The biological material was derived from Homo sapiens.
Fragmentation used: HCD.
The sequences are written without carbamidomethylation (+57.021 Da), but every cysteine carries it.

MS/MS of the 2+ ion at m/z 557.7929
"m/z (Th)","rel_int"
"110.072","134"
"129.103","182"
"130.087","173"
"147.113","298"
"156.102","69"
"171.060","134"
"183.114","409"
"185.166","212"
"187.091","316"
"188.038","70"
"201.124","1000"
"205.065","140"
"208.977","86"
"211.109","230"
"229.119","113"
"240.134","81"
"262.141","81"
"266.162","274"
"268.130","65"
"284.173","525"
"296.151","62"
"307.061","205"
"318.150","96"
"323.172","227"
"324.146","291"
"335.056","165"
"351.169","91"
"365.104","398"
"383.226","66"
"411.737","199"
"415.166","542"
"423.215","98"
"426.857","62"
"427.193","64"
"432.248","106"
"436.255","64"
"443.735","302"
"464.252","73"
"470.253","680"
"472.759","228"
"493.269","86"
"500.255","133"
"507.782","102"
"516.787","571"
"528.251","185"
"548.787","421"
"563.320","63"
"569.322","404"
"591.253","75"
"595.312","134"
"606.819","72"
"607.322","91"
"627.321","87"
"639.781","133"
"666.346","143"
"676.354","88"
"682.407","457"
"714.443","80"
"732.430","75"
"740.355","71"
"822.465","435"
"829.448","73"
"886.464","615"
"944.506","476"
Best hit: EVGM[+15.9949]LVWHK (prob. 0.99)
Modifications: oxidation on M4
Chemical formula: C51H79N13O13S
Calculated monoisotopic mass: 1113.5641 Da
Explained intensity: 60%
Backbone bonds with an ion: 8 of 8
From protein: PWWP domain-containing DNA repair factor 3A (PWWP3A, Q2TAK8)
Observed mass: 1113.571 Da
Order not fixed by the main ion series: none
Annotation: 110.072 = H immonium, 129.103 = y1-H2O, 130.087 = y1-NH3, 147.113 = y1, 201.124 = a2, 205.065 = int(GM[+15.9949]), 211.109 = b2-H2O, 229.119 = b2, 266.162 = y2-H2O, 268.130 = b3-H2O, 284.173 = y2, 296.151 = int(WH-CO), 318.150 = int(GM[+15.9949]L), 324.146 = int(WH), 411.737 = y7-CH4SO(2+), 415.166 = b4-H2O, 423.215 = int(VWH), 443.735 = y7(2+), 470.253 = y3, 493.269 = y8(2+), 528.251 = b5-H2O, 548.787 = prec-H2O(2+), 569.322 = y4, 627.321 = b6-H2O, 682.407 = y5, 822.465 = y7-CH4SO, 829.448 = y6, 886.464 = y7